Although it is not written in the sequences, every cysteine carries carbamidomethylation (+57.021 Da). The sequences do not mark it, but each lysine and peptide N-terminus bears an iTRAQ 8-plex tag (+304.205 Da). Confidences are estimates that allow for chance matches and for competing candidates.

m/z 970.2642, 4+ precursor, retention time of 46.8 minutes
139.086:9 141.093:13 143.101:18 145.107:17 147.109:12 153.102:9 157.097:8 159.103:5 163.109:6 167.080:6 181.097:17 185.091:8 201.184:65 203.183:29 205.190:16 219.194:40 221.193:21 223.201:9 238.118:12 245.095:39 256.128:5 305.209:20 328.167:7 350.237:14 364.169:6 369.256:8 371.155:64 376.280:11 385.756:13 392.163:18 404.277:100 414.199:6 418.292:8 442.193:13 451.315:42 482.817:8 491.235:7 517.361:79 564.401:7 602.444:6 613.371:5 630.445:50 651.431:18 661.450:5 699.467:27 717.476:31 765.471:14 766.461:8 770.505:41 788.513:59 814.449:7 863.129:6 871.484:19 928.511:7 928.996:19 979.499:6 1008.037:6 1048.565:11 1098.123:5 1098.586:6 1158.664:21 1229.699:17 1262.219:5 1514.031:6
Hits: {"VIISAPSADAPM[+15.9949]FVM[+15.9949]GVNHEKYDNSLK": "high, 99%"}
Monoisotopic mass: 3877.0522 Da
Precursor error: -6.3 ppm
Bond coverage: 13 of 26
Residues the ladder does not order: P6-D9, P11-V17, H19-D23
Peaks accounted for: [(157.097, "internal GV"), (167.080, "internal PS-H2O"), (185.091, "internal PS"), (238.118, "internal SAP-H2O"), (245.095, "internal PM[+15.9949]"), (256.128, "internal SAP"), (305.209, "tag ion"), (371.155, "internal PSAD"), (376.280, "a1"), (392.163, "internal PM[+15.9949]F"), (404.277, "b1"), (442.193, "internal PSADA"), (451.315, "y1"), (491.235, "internal PM[+15.9949]FV"), (517.361, "b2"), (564.401, "y2"), (602.444, "a3"), (630.445, "b3"), (651.431, "y3"), (699.467, "b4-H2O"), (717.476, "b4"), (765.471, "y4"), (766.461, "y4+i"), (770.505, "b5-H2O"), (788.513, "b5"), (871.484, "y9^2"), (928.511, "y10^2"), (1158.664, "b9"), (1229.699, "b10")]

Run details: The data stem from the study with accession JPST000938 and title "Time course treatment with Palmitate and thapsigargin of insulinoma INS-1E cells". Sample species: Rattus rattus. Recorded for this sample: material: INS-1E insulinoma cells; strain: INS-1E. Enzyme: trypsin. Recorded with HCD fragmentation (instrument: LTQ Orbitrap Velos).